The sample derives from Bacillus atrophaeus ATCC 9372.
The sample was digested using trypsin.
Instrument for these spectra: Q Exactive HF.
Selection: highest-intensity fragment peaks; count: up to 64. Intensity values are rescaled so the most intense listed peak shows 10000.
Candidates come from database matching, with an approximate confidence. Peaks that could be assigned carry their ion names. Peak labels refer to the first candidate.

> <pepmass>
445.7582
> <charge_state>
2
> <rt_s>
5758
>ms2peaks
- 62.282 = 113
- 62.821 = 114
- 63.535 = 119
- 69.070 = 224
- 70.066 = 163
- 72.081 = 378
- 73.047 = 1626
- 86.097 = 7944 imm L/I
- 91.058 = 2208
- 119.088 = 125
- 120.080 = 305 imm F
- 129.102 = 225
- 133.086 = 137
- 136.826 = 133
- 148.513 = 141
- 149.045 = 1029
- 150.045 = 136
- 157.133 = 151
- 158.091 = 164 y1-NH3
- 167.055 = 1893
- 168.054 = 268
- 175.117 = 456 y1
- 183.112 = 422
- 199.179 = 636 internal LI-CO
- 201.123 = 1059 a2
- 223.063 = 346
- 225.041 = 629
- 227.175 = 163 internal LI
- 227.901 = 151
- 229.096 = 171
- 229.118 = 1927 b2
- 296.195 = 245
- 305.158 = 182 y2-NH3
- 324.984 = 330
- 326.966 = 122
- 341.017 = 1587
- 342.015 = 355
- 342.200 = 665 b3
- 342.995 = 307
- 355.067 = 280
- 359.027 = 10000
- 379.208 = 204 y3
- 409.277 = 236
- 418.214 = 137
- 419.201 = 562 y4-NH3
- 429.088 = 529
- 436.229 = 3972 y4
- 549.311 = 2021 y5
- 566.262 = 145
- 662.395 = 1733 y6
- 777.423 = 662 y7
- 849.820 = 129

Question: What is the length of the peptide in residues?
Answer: Number of residues: 8.

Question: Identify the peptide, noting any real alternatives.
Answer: IDLIGGFR
ID confidence: confident

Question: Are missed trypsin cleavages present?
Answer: No missed sites.